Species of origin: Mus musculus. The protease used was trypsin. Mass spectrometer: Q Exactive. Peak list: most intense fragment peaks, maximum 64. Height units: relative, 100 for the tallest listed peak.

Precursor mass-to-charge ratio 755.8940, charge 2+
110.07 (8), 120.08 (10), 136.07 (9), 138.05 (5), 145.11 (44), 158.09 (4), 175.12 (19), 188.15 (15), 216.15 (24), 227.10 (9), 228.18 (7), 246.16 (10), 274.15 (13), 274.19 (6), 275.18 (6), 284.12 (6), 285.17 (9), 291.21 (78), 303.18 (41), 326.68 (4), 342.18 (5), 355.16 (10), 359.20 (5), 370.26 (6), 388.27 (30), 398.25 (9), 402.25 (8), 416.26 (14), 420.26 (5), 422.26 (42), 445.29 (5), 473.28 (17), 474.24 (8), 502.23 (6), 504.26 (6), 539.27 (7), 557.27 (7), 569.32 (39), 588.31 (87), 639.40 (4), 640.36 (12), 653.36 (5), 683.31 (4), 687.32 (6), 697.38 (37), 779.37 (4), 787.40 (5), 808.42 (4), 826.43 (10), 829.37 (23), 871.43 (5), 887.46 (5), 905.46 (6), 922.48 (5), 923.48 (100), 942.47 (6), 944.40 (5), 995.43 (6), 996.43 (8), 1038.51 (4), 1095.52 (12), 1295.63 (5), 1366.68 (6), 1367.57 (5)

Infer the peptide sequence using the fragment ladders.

Given a precursor m/z of 755.8940 and a charge of 2+, the neutral mass equals 1509.773 Da.

From the C-terminus, the y series, with water plus one proton (19.018) as its origin:
y1 291.21: +272.19 = K(+144.10)
y2 422.26: +131.05 = M
y3 569.32: +147.06 = F
y4 640.36: +71.04 = A
y5 697.38: +57.02 = G
y6 826.43: +129.05 = E
y7 923.48: +97.05 = P
y8 1038.51: +115.03 = D
y9 1095.52: +57.01 = G
y11 1295.63: +200.11 = a gap that fits L/I + S, or T + V (order open)
What is left from the last y ion to MH+: 215.15 = A with the terminal +144.10

The b series goes from the N-terminus, and its starting value is a proton (1.007):
b1 216.15: +215.14 = A with the terminal +144.10
b2 303.18: +87.03 = S
b3 416.26: +113.08 = L/I
b4 473.28: +57.02 = G
b5 588.31: +115.03 = D
b(n) 871.43: +283.12 = a gap that fits P + W (order open)
b(n) 942.47: +71.04 = A
Remainder from the last b ion to MH+ minus water: 550.30 = a stretch that the mass alone does not identify

The peptide (+144.10)-ASIGDPEGAFMK(+144.10) is the match, with a theoretical mass of 1509.774 Da. Note that the steps do not separate L from I.

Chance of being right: 99%
Interpreted peaks:
y1 +K(+144.10) 291.21
y2 +M 422.26
y3 +F 569.32
y4 +A 640.36
y5 +G 697.38
y6 +E 826.43
y7 +P 923.48
y8 +D 1038.51
y9 +G 1095.52
y11 +SI 1295.63
b1 +(+144.10)-A 216.15
b2 +S 303.18
b3 +I 416.26
b4 +G 473.28
b5 +D 588.31
b8 +PEG 871.43
b9 +A 942.47
y1-NH3 274.19
y6-H2O 808.42
y7-H2O 905.46
b2-H2O 285.17
b3-H2O 398.25
a1 188.15
a2 275.18
a3 388.27
a4 445.29
int PE 227.10
int PEG 284.12
int PEGA 355.16
int PEGAF 502.23
Imm-F 120.08
whole tag 145.11